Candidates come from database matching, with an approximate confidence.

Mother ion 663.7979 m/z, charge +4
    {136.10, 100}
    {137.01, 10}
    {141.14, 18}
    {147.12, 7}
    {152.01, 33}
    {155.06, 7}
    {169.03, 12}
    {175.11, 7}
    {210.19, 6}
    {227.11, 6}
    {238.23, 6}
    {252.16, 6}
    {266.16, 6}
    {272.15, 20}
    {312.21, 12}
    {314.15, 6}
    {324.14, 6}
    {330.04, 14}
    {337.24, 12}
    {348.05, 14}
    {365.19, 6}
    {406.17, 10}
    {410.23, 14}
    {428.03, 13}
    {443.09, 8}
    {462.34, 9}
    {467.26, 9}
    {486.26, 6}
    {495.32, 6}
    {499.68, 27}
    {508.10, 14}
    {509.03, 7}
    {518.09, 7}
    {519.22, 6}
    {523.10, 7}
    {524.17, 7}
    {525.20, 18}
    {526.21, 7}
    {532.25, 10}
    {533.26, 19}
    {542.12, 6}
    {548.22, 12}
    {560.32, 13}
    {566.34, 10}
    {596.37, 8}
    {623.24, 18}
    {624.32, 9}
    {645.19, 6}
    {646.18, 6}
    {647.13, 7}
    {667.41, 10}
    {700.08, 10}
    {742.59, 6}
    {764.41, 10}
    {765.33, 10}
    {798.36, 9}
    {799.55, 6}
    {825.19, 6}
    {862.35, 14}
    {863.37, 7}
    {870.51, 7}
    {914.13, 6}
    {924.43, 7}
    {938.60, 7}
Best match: APPGPLPPAAS(ph)PGPPAAS(ph)PPAAPSS(ph)PR
Reliability: 85%
Close rivals: APPGPLPPAAS(ph)PGPPAAS(ph)PPAAPS(ph)SPR (15%)
The site of the modification is ambiguous.
Modifications: phosphorylation on S11, phosphorylation on S18 and phosphorylation on S25
Calculated mass: 2651.1587 Da
Precursor error: +1.4 ppm
Intensity explained: 37%
Protein: Potassium/sodium hyperpolarization-activated cyclic nucleotide-gated channel 2 (Hcn2, O88703)
Observed mass: 2651.162 Da
Marked peaks, taking the likeliest candidate: a2 = 141.14 | b2-NH3 = 152.01 | b2 = 169.03 | y1 = 175.11 | a3 = 238.23 | b3 = 266.16 | y2 = 272.15 | y5^2 = 312.21 | y4-H2O = 508.10 | y5-H3PO4 = 525.20 | b6 = 533.26 | y6-H3PO4 = 596.37 | y5 = 623.24 | y5+i = 624.32 | y7-H3PO4 = 667.41 | y8-H3PO4 = 764.41 | y7 = 765.33 | b9 or b18-H3PO4^2 = 798.36 | y8 = 862.35 | y8+i = 863.37 | b11-H3PO4 = 938.60

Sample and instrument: The biological source of the sample is Mus musculus. The peptides were measured on Orbitrap Fusion Lumos. Fragment masses are of low resolution, good to about 0.5 m/z.